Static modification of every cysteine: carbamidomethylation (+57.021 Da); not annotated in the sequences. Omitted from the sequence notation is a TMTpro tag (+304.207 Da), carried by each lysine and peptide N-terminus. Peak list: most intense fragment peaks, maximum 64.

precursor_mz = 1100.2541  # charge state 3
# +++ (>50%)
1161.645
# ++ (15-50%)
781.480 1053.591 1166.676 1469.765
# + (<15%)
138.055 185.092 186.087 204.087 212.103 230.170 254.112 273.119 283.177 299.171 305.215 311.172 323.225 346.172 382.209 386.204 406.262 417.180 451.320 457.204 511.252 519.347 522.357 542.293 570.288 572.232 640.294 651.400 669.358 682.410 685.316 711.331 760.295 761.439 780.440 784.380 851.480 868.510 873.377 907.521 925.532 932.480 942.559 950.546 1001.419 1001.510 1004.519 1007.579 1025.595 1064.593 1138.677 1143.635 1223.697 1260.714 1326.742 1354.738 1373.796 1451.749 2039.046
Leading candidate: TIYVSGQIGMDPSSGQLVPGGVAEEAK, 99%
PTMs: only the fixed ones
Elemental formula: C132[13C]14H238N32[15N]4O47S
Precursor mass error: -0.2 ppm
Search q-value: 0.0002
Peak identities: 1161.645 [y9] | 1469.765 [b11] | 1053.591 [b7] | 1166.676 [b8] | 781.480 [b4] | 682.410 [b3] | 1223.697 [b9] | 851.480 [y5] | 868.510 [b5] | 451.320 [y1] | 1354.738 [b10] | 522.357 [y2] | 1260.714 [y10] | 651.400 [y3] | 457.204 [int(PSSGQ)] | 570.288 [int(PSSGQL)] | 519.347 [b2] | 780.440 [y4] | 925.532 [b6] | 2039.046 [b17] | 1451.749 [b11-18] | 311.172 [int(VPGG)] | 1064.593 [y8] | 406.262 [b1] | 1143.635 [y9-18] | 273.119 [int(SGQ)] | 1025.595 [a7] | 1007.579 [y7] | 212.103 [int(PGG)] | 305.215 [tag ion] | 186.087 [int(GQ)] | 907.521 [b6-18] | 1373.796 [y11] | 417.180 [int(IGMD)] | 299.171 [int(GQI)] | 382.209 [y4-17(2+)] | 511.252 [int(PGGVAE)] | 386.204 [int(SGQI)] | 950.546 [y6] | 185.092 [int(PS)] | 1326.742 [a10] | 1138.677 [a8]

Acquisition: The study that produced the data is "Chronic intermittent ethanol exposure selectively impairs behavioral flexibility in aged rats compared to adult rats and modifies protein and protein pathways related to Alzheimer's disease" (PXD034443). Species of origin: Rattus norvegicus. The proteins underwent trypsin digestion. Data acquired on Q Exactive HF.